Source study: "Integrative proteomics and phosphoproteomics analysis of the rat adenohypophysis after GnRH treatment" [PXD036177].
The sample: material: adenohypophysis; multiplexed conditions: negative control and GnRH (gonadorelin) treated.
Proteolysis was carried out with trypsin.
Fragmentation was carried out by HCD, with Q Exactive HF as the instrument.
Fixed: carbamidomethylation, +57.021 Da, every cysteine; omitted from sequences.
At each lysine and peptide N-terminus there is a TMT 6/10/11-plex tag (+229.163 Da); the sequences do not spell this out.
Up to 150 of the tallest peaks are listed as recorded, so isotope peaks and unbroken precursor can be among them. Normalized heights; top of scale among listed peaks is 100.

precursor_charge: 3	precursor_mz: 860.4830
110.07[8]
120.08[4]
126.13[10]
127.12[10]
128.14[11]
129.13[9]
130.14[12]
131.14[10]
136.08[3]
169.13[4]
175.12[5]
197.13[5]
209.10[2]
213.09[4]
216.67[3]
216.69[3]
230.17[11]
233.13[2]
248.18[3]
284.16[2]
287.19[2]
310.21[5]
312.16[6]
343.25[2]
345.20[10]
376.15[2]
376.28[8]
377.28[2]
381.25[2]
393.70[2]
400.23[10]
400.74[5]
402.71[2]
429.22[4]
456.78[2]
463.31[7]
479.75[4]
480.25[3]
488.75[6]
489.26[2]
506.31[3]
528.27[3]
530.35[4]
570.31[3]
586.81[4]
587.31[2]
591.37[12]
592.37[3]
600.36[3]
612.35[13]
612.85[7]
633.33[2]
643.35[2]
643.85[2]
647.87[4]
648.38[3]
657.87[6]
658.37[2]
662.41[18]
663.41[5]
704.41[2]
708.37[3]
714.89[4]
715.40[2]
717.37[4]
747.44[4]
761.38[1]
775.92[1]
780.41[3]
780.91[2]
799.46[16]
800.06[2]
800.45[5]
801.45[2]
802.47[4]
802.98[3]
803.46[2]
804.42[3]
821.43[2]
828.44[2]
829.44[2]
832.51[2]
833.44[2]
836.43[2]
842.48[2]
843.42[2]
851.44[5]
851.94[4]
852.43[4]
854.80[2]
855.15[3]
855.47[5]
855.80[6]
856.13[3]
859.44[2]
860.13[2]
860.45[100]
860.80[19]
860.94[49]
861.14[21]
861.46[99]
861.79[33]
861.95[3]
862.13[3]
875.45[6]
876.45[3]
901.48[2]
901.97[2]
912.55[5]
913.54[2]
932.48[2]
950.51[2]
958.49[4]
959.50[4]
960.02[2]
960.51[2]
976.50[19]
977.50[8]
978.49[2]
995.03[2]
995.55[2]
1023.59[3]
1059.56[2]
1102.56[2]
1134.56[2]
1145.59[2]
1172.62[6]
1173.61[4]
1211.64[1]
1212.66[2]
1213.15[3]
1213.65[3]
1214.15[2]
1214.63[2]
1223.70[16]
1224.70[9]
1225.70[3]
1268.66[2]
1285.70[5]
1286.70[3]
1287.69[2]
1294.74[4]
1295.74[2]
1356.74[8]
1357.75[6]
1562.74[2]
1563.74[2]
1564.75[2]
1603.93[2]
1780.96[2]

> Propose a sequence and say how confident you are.
DPQFSATPVLAPDVIHAQSK (99%)

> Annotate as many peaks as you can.
110.07	H immonium
120.08	F immonium
126.13	reporter ion
127.12	reporter ion
128.14	reporter ion
129.13	reporter ion
130.14	reporter ion
131.14	reporter ion
169.13	internal PV-CO
197.13	internal PV
209.10	internal HA
213.09	internal PD
230.17	cleaved tag
310.21	internal PVL
312.16	internal PDV
345.20	b1
376.28	y1
377.28	y1 13C
381.25	internal PVLA
400.23	y5^2
400.74	y5^2 13C
456.78	y6^2
463.31	y2
506.31	y7^2
570.31	b3
591.37	y3
612.35	y9^2
612.85	y9^2 13C
633.33	internal PDVIHA
647.87	y10^2
648.38	y10^2 13C
662.41	y4
663.41	y4 13C
704.41	y11^2
717.37	b4
799.46	y5
802.47	y13^2
802.98	y13^2 13C
804.42	b5
854.80	precursor-NH3^3
875.45	b6
876.45	b6 13C
912.55	y6
913.54	y6 13C
950.51	b16-H2O^2
958.49	b7-H2O
959.50	b7-H2O 13C
960.51	b7-H2O 13C2
976.50	b7
977.50	b7 13C
995.03	b17^2
1172.62	b9
1223.70	y9
1224.70	y9 13C
1225.70	y9 13C2
1268.66	b10-NH3
1285.70	b10
1286.70	b10 13C
1294.74	y10
1295.74	y10 13C
1356.74	b11
1357.75	b11 13C
1603.93	y13
1780.96	b15